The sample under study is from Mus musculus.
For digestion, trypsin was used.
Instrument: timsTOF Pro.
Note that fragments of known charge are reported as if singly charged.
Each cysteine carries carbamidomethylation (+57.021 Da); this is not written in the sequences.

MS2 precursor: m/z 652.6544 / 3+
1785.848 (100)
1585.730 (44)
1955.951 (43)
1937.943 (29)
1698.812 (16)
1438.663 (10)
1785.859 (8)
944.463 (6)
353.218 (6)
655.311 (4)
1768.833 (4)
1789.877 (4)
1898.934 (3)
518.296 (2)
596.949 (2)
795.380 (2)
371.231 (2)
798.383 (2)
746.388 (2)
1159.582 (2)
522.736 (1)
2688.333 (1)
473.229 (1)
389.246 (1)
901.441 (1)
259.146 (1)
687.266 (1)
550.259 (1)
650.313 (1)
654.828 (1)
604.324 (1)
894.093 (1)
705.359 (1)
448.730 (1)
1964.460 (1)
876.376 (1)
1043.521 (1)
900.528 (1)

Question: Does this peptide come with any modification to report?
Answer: No modifications to list.

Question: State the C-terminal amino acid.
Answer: That is lysine (K).

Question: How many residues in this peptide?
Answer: The peptide has 16 residues.

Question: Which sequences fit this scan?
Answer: GISLFEEHVFFTDWTK (0.99)

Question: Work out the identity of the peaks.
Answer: 353.218 = b4-H2O, 371.231 = b4, 518.296 = b5, 650.313 = y5, 655.311 = y10^2, 944.463 = y7, 1043.521 = y8, 1159.582 = b10, 1438.663 = y11, 1585.730 = y12, 1698.812 = y13, 1768.833 = y14-NH3, 1785.848 = y14, 1898.934 = y15, 1955.951 = precursor

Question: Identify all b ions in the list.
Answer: b4, b5 and b10.

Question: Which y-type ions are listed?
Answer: y5, y7, y8, y10, y11, y12, y13, y14 and y15.

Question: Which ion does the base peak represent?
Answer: It is y14 at m/z 1785.848: the last 14 residues (SLFEEHVFFTDWTK), charge 1+.